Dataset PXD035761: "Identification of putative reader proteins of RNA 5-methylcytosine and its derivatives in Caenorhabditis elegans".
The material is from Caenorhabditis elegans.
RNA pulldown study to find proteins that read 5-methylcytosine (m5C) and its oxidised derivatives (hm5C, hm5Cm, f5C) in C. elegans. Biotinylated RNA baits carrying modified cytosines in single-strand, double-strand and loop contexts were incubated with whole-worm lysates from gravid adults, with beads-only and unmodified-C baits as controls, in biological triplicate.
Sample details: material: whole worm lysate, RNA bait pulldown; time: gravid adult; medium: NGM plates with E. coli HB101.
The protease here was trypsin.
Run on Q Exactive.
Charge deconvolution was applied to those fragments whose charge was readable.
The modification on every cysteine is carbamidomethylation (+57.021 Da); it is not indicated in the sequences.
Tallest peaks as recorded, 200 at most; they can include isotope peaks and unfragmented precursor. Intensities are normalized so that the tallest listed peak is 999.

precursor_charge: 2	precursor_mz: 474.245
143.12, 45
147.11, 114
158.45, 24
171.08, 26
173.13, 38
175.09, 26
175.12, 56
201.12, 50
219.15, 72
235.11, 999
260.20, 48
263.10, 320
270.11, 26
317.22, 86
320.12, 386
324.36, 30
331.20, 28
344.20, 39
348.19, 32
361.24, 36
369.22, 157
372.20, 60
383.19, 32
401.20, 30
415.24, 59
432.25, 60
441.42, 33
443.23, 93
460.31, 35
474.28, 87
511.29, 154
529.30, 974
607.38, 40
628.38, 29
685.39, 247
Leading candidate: DFGVPN[Deamidated]GLK, 0.99
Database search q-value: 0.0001; From protein: Hydroxyacid-oxoacid transhydrogenase, mitochondrial (hphd-1, Q9U2M4); Order not shown by the fragments: D1-F2
Labelled peaks: a2 (235.11); y5 (529.30); b3 (320.12); b2 (263.10); y7 (685.39); y1 (147.11); y3 (317.22); y4 (432.25); y2 (260.20); internal PN[Deamidated]GL (383.19); internal PN[Deamidated]G (270.11)